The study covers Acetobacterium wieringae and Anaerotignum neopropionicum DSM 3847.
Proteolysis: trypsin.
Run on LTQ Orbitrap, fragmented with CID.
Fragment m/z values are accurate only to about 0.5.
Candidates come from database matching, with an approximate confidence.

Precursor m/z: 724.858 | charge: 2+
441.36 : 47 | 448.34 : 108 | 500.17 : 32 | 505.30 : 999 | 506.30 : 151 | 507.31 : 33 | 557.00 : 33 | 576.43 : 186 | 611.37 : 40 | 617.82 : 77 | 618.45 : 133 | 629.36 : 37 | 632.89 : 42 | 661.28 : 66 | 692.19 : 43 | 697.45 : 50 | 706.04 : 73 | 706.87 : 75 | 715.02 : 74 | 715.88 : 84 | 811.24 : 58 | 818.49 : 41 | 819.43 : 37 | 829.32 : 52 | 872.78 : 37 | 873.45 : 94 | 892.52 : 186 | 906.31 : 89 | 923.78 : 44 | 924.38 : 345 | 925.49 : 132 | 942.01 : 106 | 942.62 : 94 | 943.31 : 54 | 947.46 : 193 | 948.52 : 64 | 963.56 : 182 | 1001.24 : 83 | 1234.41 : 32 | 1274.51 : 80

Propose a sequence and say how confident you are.
1. AISDVAC(+57.02)GVQC(+57.02)LR (prob. 99%)

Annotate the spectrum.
{"576.43": "y4", "892.52": "y7", "963.56": "y8", "448.34": "y3", "873.45": "b9", "715.88": "precursor-H2O++", "632.89": "y11++"}